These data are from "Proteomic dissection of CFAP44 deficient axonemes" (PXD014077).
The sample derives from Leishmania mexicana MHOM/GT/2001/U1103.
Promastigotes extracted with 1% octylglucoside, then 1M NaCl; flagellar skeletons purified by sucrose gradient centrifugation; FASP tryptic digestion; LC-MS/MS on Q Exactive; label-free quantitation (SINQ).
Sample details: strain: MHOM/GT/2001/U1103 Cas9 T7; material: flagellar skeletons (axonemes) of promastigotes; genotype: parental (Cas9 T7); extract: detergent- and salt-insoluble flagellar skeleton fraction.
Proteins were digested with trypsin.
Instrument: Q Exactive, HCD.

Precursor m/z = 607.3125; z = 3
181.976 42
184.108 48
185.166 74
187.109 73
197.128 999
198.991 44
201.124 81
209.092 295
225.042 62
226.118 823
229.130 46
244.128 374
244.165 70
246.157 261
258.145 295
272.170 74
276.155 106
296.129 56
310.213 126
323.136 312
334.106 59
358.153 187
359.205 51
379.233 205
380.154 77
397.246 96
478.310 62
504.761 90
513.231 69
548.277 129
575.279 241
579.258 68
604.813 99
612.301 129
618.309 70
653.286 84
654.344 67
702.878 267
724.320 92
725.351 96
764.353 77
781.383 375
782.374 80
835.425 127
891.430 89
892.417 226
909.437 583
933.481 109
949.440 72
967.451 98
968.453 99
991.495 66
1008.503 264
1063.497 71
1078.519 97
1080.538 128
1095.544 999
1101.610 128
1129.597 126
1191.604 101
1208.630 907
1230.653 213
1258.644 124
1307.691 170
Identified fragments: 276.16 (y2 +EK), 618.31 (y5 +RGE), 781.38 (y6 +Y), 909.44 (y7 +Q), 1008.50 (y8 +V), 504.76 (y8++), 1095.54 (y9 +S), 548.28 (y9++), 1208.63 (y10 +I), 604.81 (y10++), 1307.69 (y11 +V), 654.34 (y11++), 702.88 (y12++ +P), 513.23 (b5), 612.30 (b6 +V), 258.15 (y2-H2O), 764.35 (y6-NH3), 891.43 (y7-H2O), 892.42 (y7-NH3), 991.50 (y8-NH3), 1078.52 (y9-NH3), 1191.60 (y10-NH3), 187.11 (int. SV), 197.13 (int. PV), 201.12 (int. IS), 244.13 (int. DK), 310.21 (int. PVI), 397.25 (int. PVIS)
First choice: GDDKPVISVQYRGEEK, 99%
PTMs: none | Molecular formula: C78H126N22O28 | Mass error: +2.5 ppm | Share of listed intensity explained: 59% | Species: Leishmania mexicana | Observed mass: 1818.916 Da | Stretches of unproven order: G1-K4, R12-E14, E15-K16